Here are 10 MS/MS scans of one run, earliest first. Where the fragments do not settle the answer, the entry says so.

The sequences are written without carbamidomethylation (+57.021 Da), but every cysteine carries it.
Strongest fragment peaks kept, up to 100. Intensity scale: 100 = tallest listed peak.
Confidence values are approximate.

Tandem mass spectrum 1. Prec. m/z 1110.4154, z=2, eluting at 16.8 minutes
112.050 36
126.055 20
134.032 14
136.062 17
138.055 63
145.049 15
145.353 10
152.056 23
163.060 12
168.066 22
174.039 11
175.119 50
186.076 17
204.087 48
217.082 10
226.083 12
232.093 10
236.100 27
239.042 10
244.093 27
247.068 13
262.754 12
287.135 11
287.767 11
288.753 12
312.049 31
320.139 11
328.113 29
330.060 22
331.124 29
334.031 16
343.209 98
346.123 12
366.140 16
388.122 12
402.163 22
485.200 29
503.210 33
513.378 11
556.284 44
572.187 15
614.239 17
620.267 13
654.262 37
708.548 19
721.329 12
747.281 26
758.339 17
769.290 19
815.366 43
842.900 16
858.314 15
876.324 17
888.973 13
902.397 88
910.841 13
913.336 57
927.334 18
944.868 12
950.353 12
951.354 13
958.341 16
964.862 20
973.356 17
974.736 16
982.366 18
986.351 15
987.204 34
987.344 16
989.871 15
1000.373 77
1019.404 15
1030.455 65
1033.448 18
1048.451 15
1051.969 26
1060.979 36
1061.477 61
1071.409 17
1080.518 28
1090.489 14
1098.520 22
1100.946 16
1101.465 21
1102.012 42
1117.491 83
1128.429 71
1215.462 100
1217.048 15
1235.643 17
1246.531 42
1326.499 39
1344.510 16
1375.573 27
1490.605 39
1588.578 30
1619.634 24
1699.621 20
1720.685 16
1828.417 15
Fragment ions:
* 175.119 = y1 +R
* 343.209 = y3 +PA
* 654.262 = y6 +SGS[Phospho]
* 769.290 = y7 +D
* 913.336 = y9 +GS
* 1000.373 = y10 +S
* 1071.409 = y11 +A
* 1128.429 = y12 +G
* 1215.462 = y13 +S
* 1344.510 = y14 +E
* 1588.578 = y16 +DE
* 287.135 = b3 +ASQ
* 402.163 = b4 +D
* 503.210 = b5 +T
* 747.281 = b7 +ED
* 876.324 = b8 +E
* 556.284 = y6-98
* 758.339 = y8-98
* 815.366 = y9-98
* 902.397 = y10-98
* 982.366 = y10-18
* 1030.455 = y12-98
* 1117.491 = y13-98
* 1246.531 = y14-98
* 1326.499 = y14-18
* 1375.573 = y15-98
* 1490.605 = y16-98
* 1619.634 = y17-98
* 1699.621 = y17-18
* 1720.685 = y18-98
* 958.341 = y19-18^2
* 485.200 = b5-18
* 614.239 = b6-18
* 858.314 = b8-18
* 987.344 = b9-18
* 217.082 = int. DT
* 232.093 = int. SGS
* 244.093 = int. QD
* 328.113 = int. DTE-18
* 331.124 = int. SQD
* 346.123 = int. DTE
Assignment: ASQDTEDEESGASGSDSGS[Phospho]PAR (98%)
Error: +1.2 ppm | Measured neutral mass: 2218.816 Da | Residues the ladder does not order: A1-Q3, G14-S15, S17-S19, P20-A21

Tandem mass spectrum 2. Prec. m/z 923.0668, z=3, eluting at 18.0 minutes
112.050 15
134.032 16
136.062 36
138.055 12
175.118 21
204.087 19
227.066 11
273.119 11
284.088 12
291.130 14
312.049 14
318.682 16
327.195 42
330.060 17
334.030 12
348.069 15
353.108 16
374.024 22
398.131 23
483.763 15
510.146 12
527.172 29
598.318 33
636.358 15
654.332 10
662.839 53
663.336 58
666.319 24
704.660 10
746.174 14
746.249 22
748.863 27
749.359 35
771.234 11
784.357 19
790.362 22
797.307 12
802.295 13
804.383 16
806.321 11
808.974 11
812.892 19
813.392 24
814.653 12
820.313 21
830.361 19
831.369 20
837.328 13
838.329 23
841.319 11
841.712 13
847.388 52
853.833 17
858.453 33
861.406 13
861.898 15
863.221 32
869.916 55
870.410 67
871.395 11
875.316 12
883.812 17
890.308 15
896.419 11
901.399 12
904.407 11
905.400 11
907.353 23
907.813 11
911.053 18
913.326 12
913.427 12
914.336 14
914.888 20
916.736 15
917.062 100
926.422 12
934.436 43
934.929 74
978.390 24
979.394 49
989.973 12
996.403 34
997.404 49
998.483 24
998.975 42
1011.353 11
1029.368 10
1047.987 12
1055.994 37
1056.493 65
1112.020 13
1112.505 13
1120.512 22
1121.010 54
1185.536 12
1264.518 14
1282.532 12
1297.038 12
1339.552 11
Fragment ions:
* 175.118 = y1 +R
* 327.195 = y5^2
* 483.763 = y8^2 +GQQ
* 598.318 = y10^2 +TQ
* 662.839 = y11^2 +E
* 748.863 = y13^2 +GD
* 812.892 = y14^2 +Q
* 869.916 = y15^2 +N
* 934.436 = y16^2 +E
* 998.483 = y17^2 +K
* 1055.994 = y18^2 +D
* 1120.512 = y19^2 +E
* 841.712 = y22^3 +GN[Ammonia-loss]E
* 1029.368 = b9
* 1297.038 = b23^2
* 636.358 = y5-17
* 318.682 = y5-17^2
* 654.332 = y11-17^2
* 804.383 = y14-17^2
* 861.406 = y15-17^2
* 989.973 = y17-17^2
* 227.066 = b2-18
* 284.088 = b3-18
* 510.146 = b5-18
* 1011.353 = b9-18
* 917.062 = p-18^3
* 663.336 = y11^2 isotope
* 749.359 = y13^2 isotope
* 813.392 = y14^2 isotope
* 870.410 = y15^2 isotope
* 1056.493 = y18^2 isotope
* 1121.010 = y19^2 isotope
Assignment: EDGN[Ammonia-loss]EEDKENQGDETQGQQPPQRR (55%); or anything else (45%)
Measured neutral mass: 2766.179 Da

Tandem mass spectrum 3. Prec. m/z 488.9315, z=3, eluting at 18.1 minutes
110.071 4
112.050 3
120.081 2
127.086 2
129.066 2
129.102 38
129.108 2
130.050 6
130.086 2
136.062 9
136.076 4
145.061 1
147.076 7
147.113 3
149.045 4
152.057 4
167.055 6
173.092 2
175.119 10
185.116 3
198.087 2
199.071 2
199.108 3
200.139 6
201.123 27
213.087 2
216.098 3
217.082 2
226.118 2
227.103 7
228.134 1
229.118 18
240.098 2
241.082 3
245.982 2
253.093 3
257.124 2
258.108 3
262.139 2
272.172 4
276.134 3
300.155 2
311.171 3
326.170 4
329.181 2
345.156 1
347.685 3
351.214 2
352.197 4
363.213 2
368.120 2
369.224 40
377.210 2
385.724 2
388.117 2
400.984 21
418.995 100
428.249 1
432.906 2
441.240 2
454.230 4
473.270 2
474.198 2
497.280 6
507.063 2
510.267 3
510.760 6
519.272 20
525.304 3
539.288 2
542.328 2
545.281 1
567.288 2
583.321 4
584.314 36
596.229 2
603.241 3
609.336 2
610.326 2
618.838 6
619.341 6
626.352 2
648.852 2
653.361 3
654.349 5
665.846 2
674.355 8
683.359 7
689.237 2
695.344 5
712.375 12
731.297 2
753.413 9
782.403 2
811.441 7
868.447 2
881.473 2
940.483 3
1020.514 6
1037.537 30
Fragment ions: no ion series assigned
Assignment: unassigned
Measured neutral mass: 1463.773 Da

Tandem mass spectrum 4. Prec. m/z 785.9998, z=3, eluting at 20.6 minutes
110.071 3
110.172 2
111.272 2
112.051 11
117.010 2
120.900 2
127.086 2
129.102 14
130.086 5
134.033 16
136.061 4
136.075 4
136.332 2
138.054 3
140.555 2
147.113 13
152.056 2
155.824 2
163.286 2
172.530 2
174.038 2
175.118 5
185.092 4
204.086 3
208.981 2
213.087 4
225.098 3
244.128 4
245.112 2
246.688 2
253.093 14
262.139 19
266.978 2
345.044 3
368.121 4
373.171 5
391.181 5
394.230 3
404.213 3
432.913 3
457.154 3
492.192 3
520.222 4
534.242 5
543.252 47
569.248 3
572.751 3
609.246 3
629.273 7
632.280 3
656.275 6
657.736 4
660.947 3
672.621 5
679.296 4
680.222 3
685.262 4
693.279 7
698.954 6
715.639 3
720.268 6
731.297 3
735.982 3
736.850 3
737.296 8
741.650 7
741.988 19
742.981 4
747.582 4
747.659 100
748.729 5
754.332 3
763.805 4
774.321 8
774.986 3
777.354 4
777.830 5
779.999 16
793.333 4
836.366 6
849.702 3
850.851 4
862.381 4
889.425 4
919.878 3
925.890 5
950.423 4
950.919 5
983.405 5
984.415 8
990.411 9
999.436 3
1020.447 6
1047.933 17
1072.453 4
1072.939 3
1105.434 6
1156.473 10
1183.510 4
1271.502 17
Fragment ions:
* 147.113 = y1 +K
* 262.139 = y2 +D
* 391.181 = y3 +E
* 520.222 = y4 +E
* 543.252 = y9^2
* 629.273 = y11^2 +GN[Deamidated]
* 836.366 = y14^2 +REE
* 950.423 = y16^2 +LD
* 1072.453 = y18^2 +ED
* 747.659 = y19^3 +P
* 213.087 = b2 +DP
* 457.154 = b4 +ED
* 685.262 = b6 +LD
* 1156.473 = b10
* 1271.502 = b11 +N[Deamidated]
* 793.333 = b14^2 +GRT
* 983.405 = b17^2 +NHE
* 1047.933 = b18^2 +E
* 1105.434 = b19^2 +D
* 129.102 = y1-18
* 130.086 = y1-17
* 244.128 = y2-18
* 245.112 = y2-17
* 373.171 = y3-18
* 534.242 = y9-18^2
* 1183.510 = y10-17
* 999.436 = y17-17^2
* 185.092 = a2
* 779.999 = p-18^3
* 110.071 = Imm-H
* 950.919 = y16^2 isotope
Assignment: DPEDLDREEGN[Deamidated]GRTNHEEDK (99%)
Error: -3.0 ppm | Measured neutral mass: 2354.978 Da | Residues the ladder does not order: E3-D4, L5-D6, R7-E9, G12-T14, N15-H16

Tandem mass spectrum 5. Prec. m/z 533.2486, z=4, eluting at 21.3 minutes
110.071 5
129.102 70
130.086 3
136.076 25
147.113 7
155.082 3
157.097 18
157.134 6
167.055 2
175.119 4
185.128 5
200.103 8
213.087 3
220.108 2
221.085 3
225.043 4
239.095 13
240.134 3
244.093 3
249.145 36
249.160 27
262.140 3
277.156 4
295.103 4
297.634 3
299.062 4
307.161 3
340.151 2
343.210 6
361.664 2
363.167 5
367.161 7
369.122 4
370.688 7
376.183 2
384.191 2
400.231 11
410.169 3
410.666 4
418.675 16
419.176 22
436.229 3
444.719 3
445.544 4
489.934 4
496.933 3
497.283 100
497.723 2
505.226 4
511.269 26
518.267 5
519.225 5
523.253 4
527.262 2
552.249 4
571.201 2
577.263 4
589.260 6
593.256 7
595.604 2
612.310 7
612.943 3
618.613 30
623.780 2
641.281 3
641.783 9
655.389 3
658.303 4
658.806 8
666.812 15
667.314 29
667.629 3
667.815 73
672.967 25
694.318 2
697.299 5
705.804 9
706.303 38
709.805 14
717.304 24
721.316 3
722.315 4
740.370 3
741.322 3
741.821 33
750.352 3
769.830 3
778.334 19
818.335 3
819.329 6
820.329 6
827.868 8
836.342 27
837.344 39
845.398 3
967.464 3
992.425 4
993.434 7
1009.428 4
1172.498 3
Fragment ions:
* 147.113 = y1 +K
* 262.140 = y2 +D
* 376.183 = y3 +N
* 505.226 = y4 +E
* 717.304 = y6 +PD
* 845.398 = y7 +K
* 623.780 = y11^2
* 709.805 = y13^2 +GN[Deamidated]
* 778.334 = y14^2 +H
* 519.225 = y14^3
* 827.868 = y15^2 +V
* 552.249 = y15^3
* 618.613 = y17^3 +AQ
* 672.967 = y18^3 +Y
* 277.156 = b2 +LY
* 129.102 = y1-18
* 130.086 = y1-17
* 1172.498 = y10-17
* 249.160 = a2
* 363.167 = int. YAQ
* 436.229 = int. AQVH
* 571.201 = int. PDEND
* 110.071 = Imm-H
* 136.076 = Imm-Y
Assignment: LYAQVHGN[Deamidated]GQSEKPDENDK (95%)
Error: -0.4 ppm | Measured neutral mass: 2128.965 Da | Residues the ladder does not order: A3-Q4, G7-N8, G9-E12, P14-D15

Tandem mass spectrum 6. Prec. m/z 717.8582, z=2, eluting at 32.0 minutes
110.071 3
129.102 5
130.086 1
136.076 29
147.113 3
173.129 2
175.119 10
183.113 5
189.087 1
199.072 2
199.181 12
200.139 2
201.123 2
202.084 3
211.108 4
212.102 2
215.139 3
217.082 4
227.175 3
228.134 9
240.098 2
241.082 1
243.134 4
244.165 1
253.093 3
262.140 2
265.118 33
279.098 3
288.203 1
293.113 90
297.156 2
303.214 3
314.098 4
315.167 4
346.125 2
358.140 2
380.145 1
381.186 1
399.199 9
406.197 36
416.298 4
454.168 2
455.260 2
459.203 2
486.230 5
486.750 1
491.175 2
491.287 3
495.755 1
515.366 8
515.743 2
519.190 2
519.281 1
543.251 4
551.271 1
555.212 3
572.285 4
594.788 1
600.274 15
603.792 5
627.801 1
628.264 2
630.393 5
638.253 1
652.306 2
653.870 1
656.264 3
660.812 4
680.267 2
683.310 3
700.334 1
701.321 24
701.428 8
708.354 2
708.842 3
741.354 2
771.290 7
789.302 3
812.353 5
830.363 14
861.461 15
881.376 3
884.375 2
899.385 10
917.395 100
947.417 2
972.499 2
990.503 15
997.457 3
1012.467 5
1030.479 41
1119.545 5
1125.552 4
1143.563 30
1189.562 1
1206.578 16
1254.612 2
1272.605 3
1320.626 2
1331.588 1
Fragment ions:
* 175.119 = y1 +R
* 303.214 = y2 +K
* 416.298 = y3 +L
* 515.366 = y4 +V
* 630.393 = y5 +D
* 701.428 = y6 +A
* 861.461 = y7 +C
* 990.503 = y8 +E
* 495.755 = y8^2
* 1119.545 = y9 +E
* 1206.578 = y10 +S
* 603.792 = y10^2
* 1320.626 = y11 +N
* 660.812 = y11^2
* 228.134 = b2 +LN
* 315.167 = b3 +S
* 972.499 = y8-18
* 486.750 = y8-18^2
* 551.271 = y9-18^2
* 1189.562 = y10-17
* 594.788 = y10-18^2
* 652.306 = y11-17^2
* 211.108 = b2-17
* 297.156 = b3-18
* 200.139 = a2
* 708.354 = p-18^2
* 708.842 = p-17^2
Assignment: LNSEECADVLKR via the M+1 peak (99%)
Measured neutral mass: 1433.702 Da (M+1 peak) | Residues the ladder does not order: none

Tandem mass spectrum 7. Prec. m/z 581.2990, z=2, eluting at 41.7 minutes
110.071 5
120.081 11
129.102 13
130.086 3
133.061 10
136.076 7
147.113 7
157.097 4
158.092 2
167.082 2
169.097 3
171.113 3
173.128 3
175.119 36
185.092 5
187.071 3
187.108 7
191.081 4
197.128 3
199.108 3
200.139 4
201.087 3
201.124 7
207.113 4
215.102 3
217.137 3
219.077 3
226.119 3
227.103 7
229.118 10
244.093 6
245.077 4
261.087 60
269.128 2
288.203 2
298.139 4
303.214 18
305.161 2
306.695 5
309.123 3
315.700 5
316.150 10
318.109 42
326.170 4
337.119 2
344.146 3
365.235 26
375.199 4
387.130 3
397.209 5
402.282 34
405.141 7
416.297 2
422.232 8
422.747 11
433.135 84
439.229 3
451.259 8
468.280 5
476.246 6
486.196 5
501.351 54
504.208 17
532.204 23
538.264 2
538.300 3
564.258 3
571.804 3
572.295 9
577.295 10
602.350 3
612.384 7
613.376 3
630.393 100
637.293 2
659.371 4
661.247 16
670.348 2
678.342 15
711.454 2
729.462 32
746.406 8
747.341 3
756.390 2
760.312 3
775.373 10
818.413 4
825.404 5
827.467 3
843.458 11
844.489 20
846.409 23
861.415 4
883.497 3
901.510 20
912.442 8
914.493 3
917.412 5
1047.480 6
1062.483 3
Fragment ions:
* 175.119 = y1 +R
* 303.214 = y2 +K
* 402.282 = y3 +V
* 501.351 = y4 +V
* 630.393 = y5 +E
* 315.700 = y5^2
* 729.462 = y6 +V
* 365.235 = y6^2
* 844.489 = y7 +D
* 422.747 = y7^2
* 901.510 = y8 +G
* 451.259 = y8^2
* 261.087 = b2 +YN[Ammonia-loss]
* 318.109 = b3 +G
* 433.135 = b4 +D
* 532.204 = b5 +V
* 661.247 = b6 +E
* 760.312 = b7 +V
* 158.092 = y1-17
* 612.384 = y5-18
* 306.695 = y5-18^2
* 711.454 = y6-18
* 827.467 = y7-17
* 883.497 = y8-18
* 405.141 = a4
* 504.208 = a5
* 572.295 = p-18^2
* 187.108 = int. DV-28
* 201.124 = int. VE-28
* 215.102 = int. DV
* 229.118 = int. VE
* 344.146 = int. DVE
* 136.076 = Imm-Y
Assignment: YN[Ammonia-loss]GDVEVVKR (70%); or anything else (30%)
Measured neutral mass: 1160.583 Da

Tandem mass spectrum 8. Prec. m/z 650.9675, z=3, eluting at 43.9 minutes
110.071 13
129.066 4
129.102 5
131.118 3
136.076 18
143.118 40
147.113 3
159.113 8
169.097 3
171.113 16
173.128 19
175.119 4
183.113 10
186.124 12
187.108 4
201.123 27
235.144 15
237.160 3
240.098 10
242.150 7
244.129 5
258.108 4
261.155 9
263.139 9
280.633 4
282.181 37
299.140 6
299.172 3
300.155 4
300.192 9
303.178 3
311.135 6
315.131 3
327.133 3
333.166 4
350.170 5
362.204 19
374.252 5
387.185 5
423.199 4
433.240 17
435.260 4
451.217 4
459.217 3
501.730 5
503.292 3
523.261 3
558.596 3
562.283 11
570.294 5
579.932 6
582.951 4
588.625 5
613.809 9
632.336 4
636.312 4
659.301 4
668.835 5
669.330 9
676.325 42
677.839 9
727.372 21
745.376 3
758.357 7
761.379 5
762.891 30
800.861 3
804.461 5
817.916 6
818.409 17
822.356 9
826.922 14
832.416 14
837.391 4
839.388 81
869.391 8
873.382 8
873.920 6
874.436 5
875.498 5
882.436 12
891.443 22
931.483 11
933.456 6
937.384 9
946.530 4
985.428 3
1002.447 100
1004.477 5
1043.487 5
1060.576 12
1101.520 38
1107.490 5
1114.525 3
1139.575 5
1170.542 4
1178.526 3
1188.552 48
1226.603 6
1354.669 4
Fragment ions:
* 175.119 = y1 +R
* 303.178 = y2 +Q
* 822.356 = y6
* 937.384 = y7 +N[Deamidated]
* 1107.490 = y9 +GL
* 1178.526 = y10 +A
* 800.861 = y14^2
* 869.391 = y15^2 +H
* 579.932 = y15^3
* 636.312 = b6
* 387.185 = b7^2 +H
* 451.217 = b9^2 +AG
* 758.357 = y6-64
* 873.382 = y7-64
* 1043.487 = y9-64
* 1114.525 = y10-64
* 837.391 = y15-64^2
* 333.166 = b3-18
* 186.124 = a2
* 110.071 = Imm-H
Assignment: NVHGDIHAGLN[Deamidated]GWM[Oxidation]EQR (85%); or anything else (15%)
Error: +0.2 ppm | Measured neutral mass: 1949.881 Da | Residues the ladder does not order: N1-V2, G4-I6, G12-E15

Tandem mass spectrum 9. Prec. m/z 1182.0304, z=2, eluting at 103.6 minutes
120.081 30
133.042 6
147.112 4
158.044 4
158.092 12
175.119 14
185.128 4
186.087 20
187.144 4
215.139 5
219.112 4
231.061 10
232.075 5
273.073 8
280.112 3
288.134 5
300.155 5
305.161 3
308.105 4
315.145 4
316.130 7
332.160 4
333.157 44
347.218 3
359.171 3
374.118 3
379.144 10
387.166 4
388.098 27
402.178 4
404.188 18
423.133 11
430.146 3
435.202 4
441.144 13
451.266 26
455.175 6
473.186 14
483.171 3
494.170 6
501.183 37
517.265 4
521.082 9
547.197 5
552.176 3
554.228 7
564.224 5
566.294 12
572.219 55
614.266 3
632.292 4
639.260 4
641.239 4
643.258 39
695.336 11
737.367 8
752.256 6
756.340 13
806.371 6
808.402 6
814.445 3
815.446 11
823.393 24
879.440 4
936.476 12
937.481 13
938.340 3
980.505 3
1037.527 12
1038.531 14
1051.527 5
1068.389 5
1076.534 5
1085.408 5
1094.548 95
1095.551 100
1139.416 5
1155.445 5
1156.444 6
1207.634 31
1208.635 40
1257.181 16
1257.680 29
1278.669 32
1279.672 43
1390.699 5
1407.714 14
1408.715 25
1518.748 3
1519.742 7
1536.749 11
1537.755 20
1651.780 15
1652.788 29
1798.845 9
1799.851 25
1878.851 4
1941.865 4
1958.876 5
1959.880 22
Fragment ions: no ion series assigned
Assignment: none found
Measured neutral mass: 2362.046 Da

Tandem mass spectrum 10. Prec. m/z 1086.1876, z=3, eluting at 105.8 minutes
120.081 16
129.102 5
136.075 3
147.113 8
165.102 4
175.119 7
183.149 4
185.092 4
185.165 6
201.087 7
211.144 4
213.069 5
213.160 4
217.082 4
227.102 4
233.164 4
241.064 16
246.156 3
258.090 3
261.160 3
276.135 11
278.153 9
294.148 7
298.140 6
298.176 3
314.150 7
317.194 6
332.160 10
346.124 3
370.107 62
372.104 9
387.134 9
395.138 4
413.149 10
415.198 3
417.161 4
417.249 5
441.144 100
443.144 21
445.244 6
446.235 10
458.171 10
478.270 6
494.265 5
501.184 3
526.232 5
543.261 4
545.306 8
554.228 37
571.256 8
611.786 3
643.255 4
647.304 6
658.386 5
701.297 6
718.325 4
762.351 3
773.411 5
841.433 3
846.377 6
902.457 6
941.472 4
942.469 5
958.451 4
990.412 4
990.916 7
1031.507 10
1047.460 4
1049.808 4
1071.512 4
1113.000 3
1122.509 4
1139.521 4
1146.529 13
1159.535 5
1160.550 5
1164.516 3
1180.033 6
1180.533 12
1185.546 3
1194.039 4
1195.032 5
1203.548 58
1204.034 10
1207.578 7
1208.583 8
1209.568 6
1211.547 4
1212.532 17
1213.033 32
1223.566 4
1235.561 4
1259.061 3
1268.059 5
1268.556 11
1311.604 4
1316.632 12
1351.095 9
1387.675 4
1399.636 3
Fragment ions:
* 175.119 = y1 +R
* 246.156 = y2 +A
* 317.194 = y3 +A
* 446.235 = y4 +E
* 545.306 = y5 +V
* 658.386 = y6 +I
* 773.411 = y7 +D
* 902.457 = y8 +E
* 1031.507 = y9 +E
* 1146.529 = y10 +D
* 1203.548 = y11 +G
* 1316.632 = y12 +L
* 1387.675 = y13 +A
* 213.160 = b2 +VI
* 1185.546 = y11-18
* 185.165 = a2
* 298.176 = int. PIS
* 346.124 = int. SEE
* 417.161 = int. ASEE
* 120.081 = Imm-F
* 136.075 = Imm-Y
Assignment: VIPISLFDDTSYTASEEALGDEEDIVEAAR via the M+1 peak (90%)
Measured neutral mass: 3255.541 Da (M+1 peak) | Residues the ladder does not order: V1-I2, P3-E17

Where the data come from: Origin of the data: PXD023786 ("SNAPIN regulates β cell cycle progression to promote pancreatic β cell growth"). Sample from Mus musculus. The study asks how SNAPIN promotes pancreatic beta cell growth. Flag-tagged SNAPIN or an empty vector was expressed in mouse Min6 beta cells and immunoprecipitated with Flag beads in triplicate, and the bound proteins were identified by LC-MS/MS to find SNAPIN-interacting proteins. Anti-Flag immunoprecipitation eluates from Min6 cells were reduced with DTT, alkylated with iodoacetamide, digested with trypsin on 10 kDa filters (FASP), desalted on StageTips, and analysed by shotgun LC-MS/MS on an Orbitrap Fusion Lumos. Experimental condition: strain: Min6; material: pancreatic beta cell line cells; treatment: anti-Flag pull-down; extract: Flag immunoprecipitation eluate. The proteins had been digested by trypsin. These are HCD spectra acquired on Orbitrap Fusion Lumos.